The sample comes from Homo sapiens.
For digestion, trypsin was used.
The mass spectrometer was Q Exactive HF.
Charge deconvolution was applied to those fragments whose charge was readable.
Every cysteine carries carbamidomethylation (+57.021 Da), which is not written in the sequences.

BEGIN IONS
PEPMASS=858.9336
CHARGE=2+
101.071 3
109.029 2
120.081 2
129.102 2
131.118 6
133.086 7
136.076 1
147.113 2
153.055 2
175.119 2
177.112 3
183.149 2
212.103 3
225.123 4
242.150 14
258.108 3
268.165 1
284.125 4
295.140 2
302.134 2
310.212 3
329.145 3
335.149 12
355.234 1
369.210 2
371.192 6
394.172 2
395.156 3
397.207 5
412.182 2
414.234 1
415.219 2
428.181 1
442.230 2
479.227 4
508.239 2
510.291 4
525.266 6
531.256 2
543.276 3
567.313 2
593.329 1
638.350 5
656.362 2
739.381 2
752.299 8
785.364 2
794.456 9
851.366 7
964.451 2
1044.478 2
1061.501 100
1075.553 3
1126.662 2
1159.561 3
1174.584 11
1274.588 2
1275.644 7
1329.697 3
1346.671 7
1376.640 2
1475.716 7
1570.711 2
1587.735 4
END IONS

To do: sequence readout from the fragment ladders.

The precursor's neutral mass is 1715.853 Da, given m/z 858.9336 and charge 2+.

y ions: C-terminus first, starting mass water plus a proton (19.018):
y1 175.119: +156.101 = R
y2 335.149: +160.030 = C(+57.02)
y? 752.299: +417.150 = unidentified residues
y? 851.366: +99.067 = V
y? 964.451: +113.085 = L/I
y? 1061.501: +97.050 = P
y? 1174.584: +113.083 = L/I
y? 1275.644: +101.060 = T
y? 1346.671: +71.027 = A
y? 1475.716: +129.045 = maybe E
End of the y ladder to MH+: 241.14 = maybe L/I + Q; order not shown

We read the b series from the N-terminus, starting from a proton (1.007):
b2 242.150: +241.143 = maybe L/I + Q; order not shown
b3 371.192: +129.042 = maybe E
b4 442.230: +71.038 = A
b5 543.276: +101.046 = T
b6 656.362: +113.086 = L/I

These singly charged ions give only part of the sequence: [241.143 Da][129.042 Da]ATLPLV[417.150 Da]CR. Mass does not tell L from I, so L stands for either.

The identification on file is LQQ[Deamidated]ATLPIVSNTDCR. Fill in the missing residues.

241.143: LQ, 241.143 by calculation
129.042: Q[Deamidated], 129.043 by calculation
417.150: SNTD, 417.150 by calculation
The peptide's calculated mass is 1715.851 Da.

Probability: 99%
Peak assignments: 101.071 imm(Q); 175.119 y1; 225.123 b2-NH3; 242.150 b2; 258.108 int(QQ[Deamidated]); 284.125 int(Q[Deamidated]AT-H2O); 302.134 int(Q[Deamidated]AT); 310.212 int(PIV); 329.145 int(QQ[Deamidated]A); 335.149 y2; 371.192 b3; 414.234 a4; 415.219 int(Q[Deamidated]ATL); 442.230 b4; 525.266 b5-H2O; 531.256 y9²⁺; 543.276 b5; 638.350 b6-H2O; 656.362 b6; 752.299 y6; 851.366 y7; 964.451 y8; 1044.478 y9-NH3; 1061.501 y9; 1174.584 y10; 1275.644 y11; 1346.671 y12; 1475.716 y13